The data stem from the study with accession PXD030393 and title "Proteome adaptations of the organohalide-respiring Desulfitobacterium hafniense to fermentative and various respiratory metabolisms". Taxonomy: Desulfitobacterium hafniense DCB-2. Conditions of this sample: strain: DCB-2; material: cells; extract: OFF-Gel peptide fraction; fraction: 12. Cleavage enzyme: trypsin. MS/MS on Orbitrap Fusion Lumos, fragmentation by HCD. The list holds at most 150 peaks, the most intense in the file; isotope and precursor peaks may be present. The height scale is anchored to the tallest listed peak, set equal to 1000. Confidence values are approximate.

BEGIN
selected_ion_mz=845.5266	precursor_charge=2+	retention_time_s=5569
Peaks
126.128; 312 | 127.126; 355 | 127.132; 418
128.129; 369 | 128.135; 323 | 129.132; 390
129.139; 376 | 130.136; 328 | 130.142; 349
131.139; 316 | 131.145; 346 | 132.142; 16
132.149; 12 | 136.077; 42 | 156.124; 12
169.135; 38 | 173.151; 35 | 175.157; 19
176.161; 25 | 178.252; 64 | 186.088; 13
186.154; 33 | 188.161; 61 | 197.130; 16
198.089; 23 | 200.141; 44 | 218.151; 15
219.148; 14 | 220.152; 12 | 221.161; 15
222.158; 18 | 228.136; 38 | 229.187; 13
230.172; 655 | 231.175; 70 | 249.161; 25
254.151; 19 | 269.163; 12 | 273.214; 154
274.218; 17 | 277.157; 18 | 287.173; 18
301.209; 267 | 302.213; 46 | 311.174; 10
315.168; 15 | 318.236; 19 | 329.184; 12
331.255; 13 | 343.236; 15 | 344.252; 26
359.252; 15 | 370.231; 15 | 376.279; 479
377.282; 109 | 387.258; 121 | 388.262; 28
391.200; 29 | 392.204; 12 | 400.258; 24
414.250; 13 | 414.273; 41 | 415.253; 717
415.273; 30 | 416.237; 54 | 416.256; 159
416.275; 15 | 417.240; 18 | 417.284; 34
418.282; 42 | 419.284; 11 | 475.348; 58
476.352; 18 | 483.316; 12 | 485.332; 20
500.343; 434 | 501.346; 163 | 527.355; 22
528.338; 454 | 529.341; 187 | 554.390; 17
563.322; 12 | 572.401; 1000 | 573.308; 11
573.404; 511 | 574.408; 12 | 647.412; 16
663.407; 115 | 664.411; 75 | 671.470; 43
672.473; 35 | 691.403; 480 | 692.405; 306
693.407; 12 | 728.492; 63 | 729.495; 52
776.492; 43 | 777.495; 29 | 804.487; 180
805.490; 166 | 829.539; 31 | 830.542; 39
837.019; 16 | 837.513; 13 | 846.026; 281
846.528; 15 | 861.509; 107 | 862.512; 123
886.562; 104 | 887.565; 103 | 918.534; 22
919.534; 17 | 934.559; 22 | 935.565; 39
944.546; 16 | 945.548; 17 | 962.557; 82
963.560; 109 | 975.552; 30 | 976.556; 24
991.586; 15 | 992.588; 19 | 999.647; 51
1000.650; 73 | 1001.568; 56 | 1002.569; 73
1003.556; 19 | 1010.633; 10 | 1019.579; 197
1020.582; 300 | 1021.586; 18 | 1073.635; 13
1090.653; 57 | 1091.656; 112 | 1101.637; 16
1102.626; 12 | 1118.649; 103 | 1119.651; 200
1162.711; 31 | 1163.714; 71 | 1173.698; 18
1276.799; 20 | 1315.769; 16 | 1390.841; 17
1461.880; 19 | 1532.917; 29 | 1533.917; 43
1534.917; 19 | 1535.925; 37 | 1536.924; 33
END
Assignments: 376.279 (y1) | 475.348 (y2) | 572.401 (y3) | 671.470 (y4) | 728.492 (y5) | 829.539 (y6) | 886.562 (y7) | 999.647 (y8) | 1162.711 (y9) | 301.209 (b1) | 415.253 (b2) | 528.338 (b3) | 691.403 (b4) | 804.487 (b5) | 861.509 (b6) | 962.557 (b7) | 1019.579 (b8) | 1118.649 (b9) | 359.252 (y1-17) | 554.390 (y3-18) | 944.546 (b7-18) | 1001.568 (b8-18) | 273.214 (a1) | 387.258 (a2) | 500.343 (a3) | 663.407 (a4) | 776.492 (a5) | 934.559 (a7) | 991.586 (a8) | 1090.653 (a9) | 837.019 (p-17^2) | 169.135 (internal VP-28) | 197.130 (internal VP) | 200.141 (internal NI-28) | 228.136 (internal NI) | 249.161 (internal IY-28) | 254.151 (internal GVP) | 277.157 (internal IY) | 315.168 (internal GTGV) | 329.184 (internal LGTG) | 391.200 (internal NIY) | 136.077 (imm Y) | 230.172 (intact tag) | 126.128 (tag reporter) | 127.126 (tag reporter) | 127.132 (tag reporter) | 128.129 (tag reporter) | 128.135 (tag reporter) | 129.132 (tag reporter) | 129.139 (tag reporter) | 130.136 (tag reporter) | 130.142 (tag reporter) | 131.139 (tag reporter) | 131.145 (tag reporter) | 132.142 (tag reporter+i) | 132.149 (tag reporter+i) | 231.175 (intact tag+i) | 274.218 (a1+i) | 302.213 (b1+i) | 377.282 (y1+i) | 388.262 (a2+i) | 392.204 (internal NIY+i) | 416.256 (b2+i) | 476.352 (y2+i) | 501.346 (a3+i) | 529.341 (b3+i) | 573.404 (y3+i) | 574.408 (y3+2i) | 664.411 (a4+i) | 672.473 (y4+i) | 692.405 (b4+i) | 693.407 (b4+2i) | 729.495 (y5+i) | 777.495 (a5+i) | 805.490 (b5+i) | 837.513 (p-17^2+i) | 887.565 (y7+i) | 945.548 (b7-18+i) | 992.588 (a8+i)
Possible peptides:
1. (tmt)-ANIYLGTGVPVK(tmt) (almost certain, 99%)
PTMs: a TMT 6/10/11-plex tag on the N-terminus and a TMT 6/10/11-plex tag on K12; Chemical formula: C73[13C]8H134N16[15N]2O20; Theoretical neutral mass: 1689.0231 Da; Error: +9.2 ppm; Organism: Desulfitobacterium hafniense; Measured neutral mass: 1689.039 Da; Order not fixed by the main ion series: none